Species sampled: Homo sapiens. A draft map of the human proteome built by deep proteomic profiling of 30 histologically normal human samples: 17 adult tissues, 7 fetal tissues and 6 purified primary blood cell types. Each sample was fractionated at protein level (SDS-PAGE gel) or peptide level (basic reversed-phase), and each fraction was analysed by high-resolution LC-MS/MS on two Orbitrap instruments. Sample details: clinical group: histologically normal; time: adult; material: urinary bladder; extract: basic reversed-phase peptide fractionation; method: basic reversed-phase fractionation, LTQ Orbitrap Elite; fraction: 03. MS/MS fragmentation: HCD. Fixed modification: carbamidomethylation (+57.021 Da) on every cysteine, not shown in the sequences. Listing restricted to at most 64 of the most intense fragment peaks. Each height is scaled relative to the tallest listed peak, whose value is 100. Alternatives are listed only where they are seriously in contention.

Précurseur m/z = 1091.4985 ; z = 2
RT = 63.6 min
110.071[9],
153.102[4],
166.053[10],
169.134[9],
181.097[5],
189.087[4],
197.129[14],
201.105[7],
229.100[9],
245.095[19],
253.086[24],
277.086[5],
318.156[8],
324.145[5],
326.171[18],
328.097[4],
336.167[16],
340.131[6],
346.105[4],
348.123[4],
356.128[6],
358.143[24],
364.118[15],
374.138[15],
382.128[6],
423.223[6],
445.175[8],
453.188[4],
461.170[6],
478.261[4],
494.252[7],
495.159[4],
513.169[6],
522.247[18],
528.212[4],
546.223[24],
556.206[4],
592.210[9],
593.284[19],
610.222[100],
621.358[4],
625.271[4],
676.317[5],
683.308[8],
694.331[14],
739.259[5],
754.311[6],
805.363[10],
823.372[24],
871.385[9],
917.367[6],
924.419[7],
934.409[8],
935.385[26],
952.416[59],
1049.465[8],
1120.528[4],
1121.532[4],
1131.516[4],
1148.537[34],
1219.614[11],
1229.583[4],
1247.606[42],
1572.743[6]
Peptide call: PTHWATEEPVVPVEPMESM[Oxidation]
Posterior probability: 0.99
Molecular formula: C96H144N22O32S2
Backbone bonds with an ion: 15 of 18
Source protein: Filamin-C (FLNC, Q14315)
Position in protein: 1763-1781
Measured neutral mass: 2180.982 Da
Stretches of unproven order: P1-H3, P12-V13
Fragment annotation:
110.071[9] "imm. H",
153.102[4] "unknown",
166.053[10] "y1",
169.134[9] "internal PV-CO",
181.097[5] "b2-H2O",
189.087[4] "y2-CH4SO",
197.129[14] "internal PV",
201.105[7] "internal PM-CO",
229.100[9] "internal PM",
245.095[19] "unknown",
253.086[24] "y2",
277.086[5] "unknown",
318.156[8] "b3-H2O",
324.145[5] "internal HW",
326.171[18] "internal EPV",
328.097[4] "unknown",
336.167[16] "b3",
340.131[6] "internal EPM-H2O",
346.105[4] "unknown",
348.123[4] "internal MES",
356.128[6] "unknown",
358.143[24] "internal EPM",
364.118[15] "y3-H2O",
374.138[15] "unknown",
382.128[6] "y3",
423.223[6] "internal PVEP",
445.175[8] "internal PMES",
453.188[4] "unknown",
461.170[6] "unknown",
478.261[4] "unknown",
494.252[7] "a4",
495.159[4] "y4-H2O",
513.169[6] "y4",
522.247[18] "b4",
528.212[4] "unknown",
546.223[24] "y5-CH4SO",
556.206[4] "unknown",
592.210[9] "y5-H2O",
593.284[19] "b5",
610.222[100] "y5",
621.358[4] "internal PVVPVE",
625.271[4] "unknown",
676.317[5] "b6-H2O",
683.308[8] "internal PVEPME",
694.331[14] "b6",
739.259[5] "y6",
754.311[6] "unknown",
805.363[10] "b7-H2O",
823.372[24] "b7",
871.385[9] "y8-CH4SO",
917.367[6] "y8-H2O",
924.419[7] "a8",
934.409[8] "b8-H2O",
935.385[26] "y8",
952.416[59] "b8",
1049.465[8] "b9",
1120.528[4] "unknown",
1121.532[4] "unknown",
1131.516[4] "unknown",
1148.537[34] "b10",
1219.614[11] "a11",
1229.583[4] "unknown",
1247.606[42] "b11",
1572.743[6] "unknown"